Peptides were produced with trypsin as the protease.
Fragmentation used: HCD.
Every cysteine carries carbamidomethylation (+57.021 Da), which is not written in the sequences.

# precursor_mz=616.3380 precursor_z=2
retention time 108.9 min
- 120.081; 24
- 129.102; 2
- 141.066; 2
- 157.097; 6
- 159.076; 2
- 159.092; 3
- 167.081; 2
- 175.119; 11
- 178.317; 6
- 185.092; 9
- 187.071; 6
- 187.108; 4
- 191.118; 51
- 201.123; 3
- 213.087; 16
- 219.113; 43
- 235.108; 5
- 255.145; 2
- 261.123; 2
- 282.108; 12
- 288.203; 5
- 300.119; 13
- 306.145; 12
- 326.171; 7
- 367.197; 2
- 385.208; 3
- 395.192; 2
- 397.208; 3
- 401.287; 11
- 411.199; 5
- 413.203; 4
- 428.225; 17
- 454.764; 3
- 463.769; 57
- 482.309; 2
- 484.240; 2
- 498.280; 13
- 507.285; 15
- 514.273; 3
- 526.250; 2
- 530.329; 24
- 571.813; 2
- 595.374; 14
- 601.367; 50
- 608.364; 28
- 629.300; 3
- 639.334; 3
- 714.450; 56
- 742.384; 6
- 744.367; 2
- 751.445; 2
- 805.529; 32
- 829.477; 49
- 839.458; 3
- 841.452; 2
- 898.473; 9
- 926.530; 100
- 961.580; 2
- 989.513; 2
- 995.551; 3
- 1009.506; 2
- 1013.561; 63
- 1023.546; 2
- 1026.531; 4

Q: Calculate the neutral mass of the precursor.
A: 1230.661 Da, which is the difference m/z − 1.00728 multiplied by 2.

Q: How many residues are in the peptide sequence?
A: The peptide is 11 residues long.

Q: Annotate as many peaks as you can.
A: 120.081 imm. F; 157.097 int(SP-CO); 167.081 int(SP-H2O); 175.119 y1; 185.092 int(SP); 191.118 a2; 213.087 int(PD); 219.113 b2; 235.108 int(FS); 282.108 int(SPD-H2O); 288.203 y2; 300.119 int(SPD); 306.145 b3; 326.171 int(PDL); 397.208 int(PDLA); 401.287 y3; 413.203 int(SPDL); 454.764 y8-H2O^2; 463.769 y8^2; 498.280 y9-H2O^2; 507.285 y9^2; 526.250 int(PDLAE); 530.329 y4; 571.813 y10-H2O^2; 601.367 y5; 639.334 int(PDLAEI); 714.450 y6; 829.477 y7; 926.530 y8; 995.551 y9-H2O; 1013.561 y9

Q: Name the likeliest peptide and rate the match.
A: AFSPDLAEIIR
Estimated confidence: secure
Apparently also in the isolation window: ADETAFWQGVLDTTHR (3+), giving 187.071 b2; 514.273 y4; 629.300 y5; 742.384 y6; 841.452 y7; 898.473 y8; 1026.531 y9